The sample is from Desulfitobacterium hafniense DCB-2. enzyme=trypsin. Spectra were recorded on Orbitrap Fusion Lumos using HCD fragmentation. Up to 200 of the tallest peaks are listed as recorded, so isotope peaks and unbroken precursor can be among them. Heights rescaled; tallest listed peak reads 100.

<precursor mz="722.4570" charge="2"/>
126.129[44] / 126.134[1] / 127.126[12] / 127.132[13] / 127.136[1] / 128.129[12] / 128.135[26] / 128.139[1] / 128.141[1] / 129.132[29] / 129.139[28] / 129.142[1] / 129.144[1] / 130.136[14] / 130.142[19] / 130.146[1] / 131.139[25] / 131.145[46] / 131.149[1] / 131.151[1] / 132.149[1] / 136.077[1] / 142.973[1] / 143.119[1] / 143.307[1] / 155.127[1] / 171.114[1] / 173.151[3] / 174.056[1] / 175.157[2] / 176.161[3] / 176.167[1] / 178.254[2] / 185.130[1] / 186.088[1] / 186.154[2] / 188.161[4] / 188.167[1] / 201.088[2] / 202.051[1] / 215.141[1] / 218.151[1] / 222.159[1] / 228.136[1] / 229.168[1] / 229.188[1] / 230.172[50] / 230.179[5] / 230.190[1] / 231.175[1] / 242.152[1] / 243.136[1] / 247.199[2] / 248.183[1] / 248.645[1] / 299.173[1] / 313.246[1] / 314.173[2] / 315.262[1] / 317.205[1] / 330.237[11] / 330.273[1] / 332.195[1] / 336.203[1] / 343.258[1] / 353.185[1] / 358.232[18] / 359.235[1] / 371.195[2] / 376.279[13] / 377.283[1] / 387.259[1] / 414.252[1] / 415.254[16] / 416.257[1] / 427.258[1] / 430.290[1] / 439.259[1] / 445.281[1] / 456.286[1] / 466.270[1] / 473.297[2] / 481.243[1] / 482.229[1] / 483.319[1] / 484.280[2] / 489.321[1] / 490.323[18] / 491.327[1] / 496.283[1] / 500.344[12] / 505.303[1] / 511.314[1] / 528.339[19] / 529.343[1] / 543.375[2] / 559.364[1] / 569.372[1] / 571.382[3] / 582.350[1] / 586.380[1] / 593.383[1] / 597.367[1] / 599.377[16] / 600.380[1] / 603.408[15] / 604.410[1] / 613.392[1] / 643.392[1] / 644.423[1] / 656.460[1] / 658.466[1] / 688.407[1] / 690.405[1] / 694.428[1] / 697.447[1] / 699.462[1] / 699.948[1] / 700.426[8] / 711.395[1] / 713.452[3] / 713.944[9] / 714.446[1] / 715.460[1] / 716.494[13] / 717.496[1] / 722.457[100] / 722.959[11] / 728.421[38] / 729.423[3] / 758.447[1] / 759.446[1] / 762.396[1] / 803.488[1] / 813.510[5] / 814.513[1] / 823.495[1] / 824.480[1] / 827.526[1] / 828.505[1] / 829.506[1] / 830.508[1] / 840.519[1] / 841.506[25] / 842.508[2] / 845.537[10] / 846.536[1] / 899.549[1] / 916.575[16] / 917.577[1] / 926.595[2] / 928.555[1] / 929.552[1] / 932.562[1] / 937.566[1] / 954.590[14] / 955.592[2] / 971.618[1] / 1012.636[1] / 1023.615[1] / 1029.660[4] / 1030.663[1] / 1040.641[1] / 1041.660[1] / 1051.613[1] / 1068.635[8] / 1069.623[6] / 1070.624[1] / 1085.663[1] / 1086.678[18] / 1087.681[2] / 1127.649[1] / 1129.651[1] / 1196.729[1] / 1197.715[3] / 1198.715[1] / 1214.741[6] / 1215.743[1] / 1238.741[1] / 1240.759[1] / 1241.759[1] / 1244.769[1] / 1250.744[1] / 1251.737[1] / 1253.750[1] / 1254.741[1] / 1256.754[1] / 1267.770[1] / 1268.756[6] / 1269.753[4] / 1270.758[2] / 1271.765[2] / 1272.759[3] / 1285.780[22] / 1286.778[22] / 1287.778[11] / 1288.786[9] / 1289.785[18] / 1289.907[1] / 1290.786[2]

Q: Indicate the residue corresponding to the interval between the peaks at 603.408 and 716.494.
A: The gap comes to 113.086. The residue that fits is leucine or isoleucine (L/I), residue mass 113.084.

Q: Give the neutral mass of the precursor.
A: The m/z less the proton mass (1.00728), all multiplied by 2, is 1442.899 Da.

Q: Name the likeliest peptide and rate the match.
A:
1. (+229.16)-QGLAELLNK(+229.16), probability 0.99

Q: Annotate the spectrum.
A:
tag reporter: 126.129
tag reporter: 126.134
tag reporter: 127.126
tag reporter: 127.132
tag reporter: 127.136
tag reporter: 128.129
tag reporter: 128.135
tag reporter: 128.139
tag reporter: 128.141
tag reporter: 129.132
tag reporter: 129.139
tag reporter: 129.142
tag reporter: 129.144
tag reporter: 130.136
tag reporter: 130.142
tag reporter: 130.146
tag reporter: 131.139
tag reporter: 131.145
tag reporter: 131.149
tag reporter: 131.151
tag reporter M+1: 132.149
int(GL-CO): 143.119
int(GL): 171.114
int(LA): 185.130
int(AE): 201.088
int(EL-CO): 215.141
int(LN): 228.136
cleaved tag: 230.172
cleaved tag M+1: 231.175
int(GLA): 242.152
int(EL): 243.136
int(LAE): 314.173
a1: 330.237
b1: 358.232
b1 M+1: 359.235
int(GLAE): 371.195
y1: 376.279
y1 M+1: 377.283
a2: 387.259
b2: 415.254
b2 M+1: 416.257
int(LAEL): 427.258
y2-NH3: 473.297
y2: 490.323
y2 M+1: 491.327
a3: 500.344
b3-NH3: 511.314
b3: 528.339
b3 M+1: 529.343
a4: 571.382
b4-NH3: 582.350
y3-NH3: 586.380
b4: 599.377
b4 M+1: 600.380
y3: 603.408
y3 M+1: 604.410
y4-NH3: 699.462
a5: 700.426
b5-NH3: 711.395
precursor-H2O(2+): 713.452
precursor-NH3(2+): 713.944
precursor-NH3(2+) M+1: 714.446
y4: 716.494
y4 M+1: 717.496
precursor(2+): 722.457
precursor(2+) M+1: 722.959
b5: 728.421
b5 M+1: 729.423
a6: 813.510
a6 M+1: 814.513
b6-H2O: 823.495
b6-NH3: 824.480
y5-H2O: 827.526
y5-NH3: 828.505
b6: 841.506
b6 M+1: 842.508
y5: 845.537
y5 M+1: 846.536
y6-NH3: 899.549
y6: 916.575
y6 M+1: 917.577
a7: 926.595
b7-NH3: 937.566
b7: 954.590
b7 M+1: 955.592
y7-NH3: 1012.636
y7: 1029.660
y7 M+1: 1030.663
a8: 1040.641
b8-NH3: 1051.613
b8: 1068.635
y8: 1086.678
y8 M+1: 1087.681

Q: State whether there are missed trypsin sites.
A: Count: 0.

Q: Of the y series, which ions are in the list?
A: y1, y2, y3, y4, y5, y6, y7 and y8.

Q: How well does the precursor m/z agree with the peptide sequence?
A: The calculated m/z is 722.4504, so the error is +9.1 ppm.